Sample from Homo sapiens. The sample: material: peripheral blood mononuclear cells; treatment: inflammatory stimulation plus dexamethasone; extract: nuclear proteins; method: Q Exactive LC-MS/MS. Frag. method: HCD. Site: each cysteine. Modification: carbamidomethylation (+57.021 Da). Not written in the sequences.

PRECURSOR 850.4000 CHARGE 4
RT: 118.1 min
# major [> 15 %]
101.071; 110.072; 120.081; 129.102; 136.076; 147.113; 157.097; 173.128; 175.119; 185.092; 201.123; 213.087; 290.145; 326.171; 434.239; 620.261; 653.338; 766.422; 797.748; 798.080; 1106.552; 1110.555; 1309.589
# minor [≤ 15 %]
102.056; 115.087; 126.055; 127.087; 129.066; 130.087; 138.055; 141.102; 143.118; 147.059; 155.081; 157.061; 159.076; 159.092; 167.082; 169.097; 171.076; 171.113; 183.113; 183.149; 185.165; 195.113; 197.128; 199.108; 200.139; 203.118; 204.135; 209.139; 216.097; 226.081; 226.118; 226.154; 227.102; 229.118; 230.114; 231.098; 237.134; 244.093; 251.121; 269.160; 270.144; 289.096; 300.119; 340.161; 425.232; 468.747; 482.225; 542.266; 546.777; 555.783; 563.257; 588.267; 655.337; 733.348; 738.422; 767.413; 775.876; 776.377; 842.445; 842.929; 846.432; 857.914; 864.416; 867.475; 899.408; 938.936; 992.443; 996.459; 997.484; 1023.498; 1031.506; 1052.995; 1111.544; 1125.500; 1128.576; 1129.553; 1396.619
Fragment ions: {"y2+ +HI": 269.160, "y5+ +KEE": 655.337, "y7+ +ED": 899.408, "y9+ +PE": 1125.500, "y9++": 563.257, "y11+ +PS": 1309.589, "y12+ +S": 1396.619, "y17++": 992.443, "b6+": 653.338, "b7+ +L": 766.422, "b8+ +T": 867.475, "b8++": 434.239, "b11+ +SSS": 1128.576, "b2-NH3+": 237.134, "b8-H2O++": 425.232, "b9-H2O++": 468.747, "b11-H2O+": 1110.555, "b11-NH3+": 1111.544, "b11-H2O++": 555.783, "a7+": 738.422, "internal-SPD": 300.119, "internal-PDI": 326.171, "internal-PDIFD": 588.267, "imm Q": 101.071, "imm E": 102.056, "imm H": 110.072, "imm F": 120.081}
Assignment: RPPSQSLTSSSLSSPDIFDSPSPEEDKEEHI (prob. 90%)
Chemical formula: C144H224N38O57 | Calculated monoisotopic mass: 3397.5798 Da | Error: -2.6 ppm | Backbone bonds with an ion: 11 of 30 | Source protein: SH3 domain-containing kinase-binding protein 1 (SH3KBP1, Q96B97) | Residues: 490-520 | Protein's organism: Homo sapiens | Precursor neutral mass: 3397.571 Da